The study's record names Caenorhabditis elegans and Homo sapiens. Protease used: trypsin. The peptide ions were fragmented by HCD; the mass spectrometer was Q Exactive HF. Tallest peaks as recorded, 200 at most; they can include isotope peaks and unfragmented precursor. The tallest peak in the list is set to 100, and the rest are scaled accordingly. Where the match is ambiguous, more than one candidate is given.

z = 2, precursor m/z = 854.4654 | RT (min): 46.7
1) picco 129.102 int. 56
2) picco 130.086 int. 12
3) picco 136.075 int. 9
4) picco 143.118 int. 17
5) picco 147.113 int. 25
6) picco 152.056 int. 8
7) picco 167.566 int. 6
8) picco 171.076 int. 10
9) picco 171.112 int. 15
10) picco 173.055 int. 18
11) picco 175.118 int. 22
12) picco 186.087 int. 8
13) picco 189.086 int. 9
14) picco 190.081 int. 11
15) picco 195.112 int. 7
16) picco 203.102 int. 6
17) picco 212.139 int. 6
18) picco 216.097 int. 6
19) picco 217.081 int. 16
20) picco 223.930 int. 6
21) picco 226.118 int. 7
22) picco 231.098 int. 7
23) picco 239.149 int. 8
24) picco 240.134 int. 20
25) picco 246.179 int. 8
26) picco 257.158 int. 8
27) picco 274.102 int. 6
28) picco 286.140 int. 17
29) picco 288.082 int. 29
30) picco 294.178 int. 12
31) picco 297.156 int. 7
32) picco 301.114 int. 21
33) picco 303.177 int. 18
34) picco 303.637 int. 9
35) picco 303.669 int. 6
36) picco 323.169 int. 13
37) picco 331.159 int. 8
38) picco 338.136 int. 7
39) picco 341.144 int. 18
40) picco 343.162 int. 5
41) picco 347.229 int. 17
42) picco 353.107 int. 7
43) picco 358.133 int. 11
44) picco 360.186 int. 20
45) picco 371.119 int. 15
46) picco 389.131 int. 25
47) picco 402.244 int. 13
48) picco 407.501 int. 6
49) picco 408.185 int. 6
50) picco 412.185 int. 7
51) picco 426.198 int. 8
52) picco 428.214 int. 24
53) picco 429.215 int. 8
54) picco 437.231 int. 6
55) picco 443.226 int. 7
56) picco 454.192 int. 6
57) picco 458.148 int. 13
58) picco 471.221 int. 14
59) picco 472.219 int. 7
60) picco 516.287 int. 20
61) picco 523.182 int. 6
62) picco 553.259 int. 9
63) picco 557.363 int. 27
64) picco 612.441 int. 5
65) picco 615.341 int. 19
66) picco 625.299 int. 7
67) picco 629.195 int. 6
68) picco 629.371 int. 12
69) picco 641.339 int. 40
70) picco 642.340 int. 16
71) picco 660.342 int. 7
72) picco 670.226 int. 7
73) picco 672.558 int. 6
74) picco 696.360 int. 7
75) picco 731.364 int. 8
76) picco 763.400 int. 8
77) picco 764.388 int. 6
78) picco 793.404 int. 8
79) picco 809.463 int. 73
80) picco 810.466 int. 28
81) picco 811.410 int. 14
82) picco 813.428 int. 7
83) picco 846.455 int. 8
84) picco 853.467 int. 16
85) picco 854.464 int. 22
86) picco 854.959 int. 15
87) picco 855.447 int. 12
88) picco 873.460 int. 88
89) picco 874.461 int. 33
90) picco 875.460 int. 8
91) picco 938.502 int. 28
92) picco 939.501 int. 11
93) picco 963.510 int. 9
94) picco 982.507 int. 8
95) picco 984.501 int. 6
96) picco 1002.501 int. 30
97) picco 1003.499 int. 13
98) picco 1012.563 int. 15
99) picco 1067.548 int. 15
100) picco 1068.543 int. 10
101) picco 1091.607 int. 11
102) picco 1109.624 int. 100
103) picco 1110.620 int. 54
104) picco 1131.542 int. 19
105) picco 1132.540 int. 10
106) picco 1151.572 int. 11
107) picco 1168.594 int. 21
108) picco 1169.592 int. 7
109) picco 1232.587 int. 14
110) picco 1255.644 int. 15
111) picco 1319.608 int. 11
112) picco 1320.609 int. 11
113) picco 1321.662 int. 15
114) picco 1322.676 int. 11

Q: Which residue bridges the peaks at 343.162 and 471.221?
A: The match is glutamine (Q): gap 128.059, residue mass 128.059.

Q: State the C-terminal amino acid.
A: Residue: lysine (K).

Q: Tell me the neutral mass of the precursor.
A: Evaluating 2 × (m/z − 1.00728) gives 1706.916 Da.

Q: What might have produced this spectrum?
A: GLN(deam)GQKPPGATEPITVK
Posterior probability: 99%

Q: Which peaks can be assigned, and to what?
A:
1109.624	y11
129.102	y1-H2O
1110.620	y11 isotope
557.363	y5
147.113	y1
854.464	prec(2+)
301.114	internal N(deam)GQ
347.229	y3
143.118	a2
286.140	b3
1012.563	y10
854.959	prec(2+) isotope
171.112	b2
471.221	b5
323.169	internal PPGA
130.086	y1-NH3
1091.607	y11-H2O
1151.572	b12
553.259	internal PPGATE
246.179	y2
226.118	internal PGA
696.360	b7
443.226	a5
454.192	b5-NH3
343.162	b4

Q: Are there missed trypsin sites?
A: Zero.

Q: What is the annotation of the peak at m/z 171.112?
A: You are looking at b2 at m/z 171.112, which corresponds to the first 2 residues (GL), charge 1+.